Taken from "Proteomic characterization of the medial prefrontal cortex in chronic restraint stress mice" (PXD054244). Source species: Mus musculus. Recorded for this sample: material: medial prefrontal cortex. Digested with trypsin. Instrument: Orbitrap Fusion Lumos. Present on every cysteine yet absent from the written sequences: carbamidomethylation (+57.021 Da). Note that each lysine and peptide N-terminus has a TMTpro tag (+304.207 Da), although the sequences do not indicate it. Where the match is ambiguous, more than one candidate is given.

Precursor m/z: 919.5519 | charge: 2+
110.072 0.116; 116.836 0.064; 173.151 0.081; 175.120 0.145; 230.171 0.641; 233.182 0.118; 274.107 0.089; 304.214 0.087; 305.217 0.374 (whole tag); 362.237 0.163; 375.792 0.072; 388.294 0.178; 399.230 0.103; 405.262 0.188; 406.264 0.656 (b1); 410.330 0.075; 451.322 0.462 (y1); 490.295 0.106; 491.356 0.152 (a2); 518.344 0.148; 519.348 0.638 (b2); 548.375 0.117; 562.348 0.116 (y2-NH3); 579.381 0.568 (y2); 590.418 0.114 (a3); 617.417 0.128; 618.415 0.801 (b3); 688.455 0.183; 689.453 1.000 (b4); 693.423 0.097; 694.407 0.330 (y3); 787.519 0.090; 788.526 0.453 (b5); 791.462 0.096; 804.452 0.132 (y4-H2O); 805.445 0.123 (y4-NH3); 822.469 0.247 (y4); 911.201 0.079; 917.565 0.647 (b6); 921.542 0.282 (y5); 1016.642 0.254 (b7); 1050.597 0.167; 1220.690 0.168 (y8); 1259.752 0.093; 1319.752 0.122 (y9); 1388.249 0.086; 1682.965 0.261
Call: TIVAVEVQDQK (0.99)
Modifications: only the fixed ones | Formula: C69[13C]14H142N16[15N]4O25 | Monoisotopic mass: 1837.0806 Da | Precursor error: +4.7 ppm | Share of listed intensity explained: 67% | Backbone bonds with an ion: 10 of 10 | Protein: Kinesin-like protein KIF1A (Kif1a, P33173) | Neutral mass: 1837.089 Da